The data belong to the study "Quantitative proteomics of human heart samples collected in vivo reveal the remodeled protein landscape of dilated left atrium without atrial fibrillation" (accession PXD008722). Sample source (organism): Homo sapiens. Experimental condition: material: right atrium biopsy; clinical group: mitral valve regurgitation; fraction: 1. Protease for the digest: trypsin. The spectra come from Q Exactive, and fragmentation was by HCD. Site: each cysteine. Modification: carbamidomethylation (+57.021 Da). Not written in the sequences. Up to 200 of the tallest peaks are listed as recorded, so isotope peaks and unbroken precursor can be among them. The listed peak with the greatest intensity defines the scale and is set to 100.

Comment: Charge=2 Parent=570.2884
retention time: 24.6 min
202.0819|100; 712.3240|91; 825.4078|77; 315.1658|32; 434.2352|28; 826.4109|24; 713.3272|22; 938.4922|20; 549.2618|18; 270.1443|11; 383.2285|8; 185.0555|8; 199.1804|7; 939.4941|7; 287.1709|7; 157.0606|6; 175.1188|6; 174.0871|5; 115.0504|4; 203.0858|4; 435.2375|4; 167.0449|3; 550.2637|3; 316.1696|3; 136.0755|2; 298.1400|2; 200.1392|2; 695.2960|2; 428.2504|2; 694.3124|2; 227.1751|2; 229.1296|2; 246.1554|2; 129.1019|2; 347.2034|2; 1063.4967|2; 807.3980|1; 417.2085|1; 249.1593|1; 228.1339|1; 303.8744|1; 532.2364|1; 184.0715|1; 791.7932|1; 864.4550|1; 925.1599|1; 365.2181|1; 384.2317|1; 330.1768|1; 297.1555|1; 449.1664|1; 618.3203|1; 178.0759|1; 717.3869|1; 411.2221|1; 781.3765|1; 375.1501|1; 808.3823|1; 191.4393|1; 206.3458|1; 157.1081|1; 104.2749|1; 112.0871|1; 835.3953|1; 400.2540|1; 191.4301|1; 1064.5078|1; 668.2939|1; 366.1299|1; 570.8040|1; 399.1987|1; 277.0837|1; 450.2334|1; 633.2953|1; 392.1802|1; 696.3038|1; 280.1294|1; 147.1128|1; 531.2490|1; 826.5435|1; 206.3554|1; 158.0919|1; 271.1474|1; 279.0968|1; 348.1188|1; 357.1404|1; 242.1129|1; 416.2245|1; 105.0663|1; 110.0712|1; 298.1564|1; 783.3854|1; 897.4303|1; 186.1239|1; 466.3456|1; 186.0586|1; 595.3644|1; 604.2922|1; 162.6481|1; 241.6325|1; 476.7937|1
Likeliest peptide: SNIIYDSTAR (99%)
Chemical formula: C48H78N14O18
Calculated mass: 1138.5619 Da
Matched intensity: 89%
Bonds covered: 8 of 9
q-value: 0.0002
Protein match: Bone morphogenetic protein 10 (BMP10, O95393)
Position in protein: 304-313
Organism: Homo sapiens
Peak identities:
m/z 202.08: b2
m/z 712.32: y6
m/z 825.41: y7
m/z 315.17: b3
m/z 434.24: y4
m/z 826.41: y7+i
m/z 713.33: y6+i
m/z 938.49: y8
m/z 549.26: y5
m/z 185.06: b2-NH3
m/z 199.18: int(II-CO)
m/z 939.49: y8+i
m/z 287.17: a3
m/z 175.12: y1
m/z 174.09: a2
m/z 203.09: b2+i
m/z 435.24: y4+i
m/z 550.26: y5+i
m/z 316.17: b3+i
m/z 136.08: Imm-Y
m/z 298.14: b3-NH3
m/z 200.14: int(NI-CO)
m/z 695.30: y6-NH3
m/z 428.25: b4
m/z 694.31: y6-H2O
m/z 227.18: int(II)
m/z 229.13: y2-NH3
m/z 246.16: y2
m/z 347.20: y3
m/z 807.40: y7-H2O
m/z 417.21: y4-NH3
m/z 228.13: int(NI)
m/z 532.24: y5-NH3
m/z 184.07: b2-H2O
m/z 330.18: y3-NH3
m/z 297.16: b3-H2O
m/z 411.22: b4-NH3
m/z 375.15: int(DSTA)
m/z 808.38: y7-NH3
m/z 157.11: y1-H2O
m/z 112.09: Imm-R-NH3
m/z 400.25: a4
m/z 366.13: int(YDS)
m/z 392.18: int(IYD)
m/z 696.30: y6-NH3+i
m/z 531.25: y5-H2O
m/z 158.09: y1-NH3
m/z 279.10: int(YD)
m/z 348.12: int(YDS-H2O)
m/z 416.22: y4-H2O
m/z 298.16: b3-H2O+i
m/z 186.06: b2-NH3+i